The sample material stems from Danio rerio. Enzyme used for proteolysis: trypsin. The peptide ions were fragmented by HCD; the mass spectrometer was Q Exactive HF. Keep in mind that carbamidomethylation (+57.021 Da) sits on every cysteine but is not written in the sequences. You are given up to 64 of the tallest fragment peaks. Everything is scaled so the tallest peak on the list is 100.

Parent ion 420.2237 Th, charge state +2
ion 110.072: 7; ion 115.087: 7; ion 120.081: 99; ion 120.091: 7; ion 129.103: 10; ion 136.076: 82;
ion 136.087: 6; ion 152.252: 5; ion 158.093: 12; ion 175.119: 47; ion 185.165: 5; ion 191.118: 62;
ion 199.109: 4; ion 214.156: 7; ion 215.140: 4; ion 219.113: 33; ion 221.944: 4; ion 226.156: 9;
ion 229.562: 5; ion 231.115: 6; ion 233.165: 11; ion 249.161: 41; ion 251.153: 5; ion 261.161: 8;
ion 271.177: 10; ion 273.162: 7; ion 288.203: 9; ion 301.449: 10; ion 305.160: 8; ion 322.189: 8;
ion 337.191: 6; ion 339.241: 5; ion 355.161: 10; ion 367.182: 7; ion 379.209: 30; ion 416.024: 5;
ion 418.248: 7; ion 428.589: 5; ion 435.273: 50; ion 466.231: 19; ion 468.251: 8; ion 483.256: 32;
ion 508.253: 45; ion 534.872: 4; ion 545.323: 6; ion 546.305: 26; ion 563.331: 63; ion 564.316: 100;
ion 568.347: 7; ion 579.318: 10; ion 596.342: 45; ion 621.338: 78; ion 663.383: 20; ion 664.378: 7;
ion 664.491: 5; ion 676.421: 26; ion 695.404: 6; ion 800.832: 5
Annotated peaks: 175.119 y1, 322.189 y2, 379.209 y3, 508.253 y4, 621.338 y5, 219.113 b2, 158.093 y1-17, 305.160 y2-17, 191.118 a2, 120.081 imm. F
Putative peptide: AFLEGFR
Estimated confidence: very strong, 99%
Molecular formula: C40H58N10O10; Calculated mass: 838.4337 Da; Mass error: -1.1 ppm; Share of listed intensity explained: 36%; Bonds covered: 5 of 6; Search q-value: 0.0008; From protein: ADP-ribosylation factor guanine nucleotide-exchange factor 2 (brefeldin A-inhibited) (arfgef2, E7FCG1); Position in protein: 786-792; Protein's organism: Danio rerio
Looks chimeric with: KPEQIVEFLR [z=3] - 226.156 b2, 288.203 y2, 435.273 y3, 483.256 b4, 564.316 y4, 596.342 b5, 663.383 y5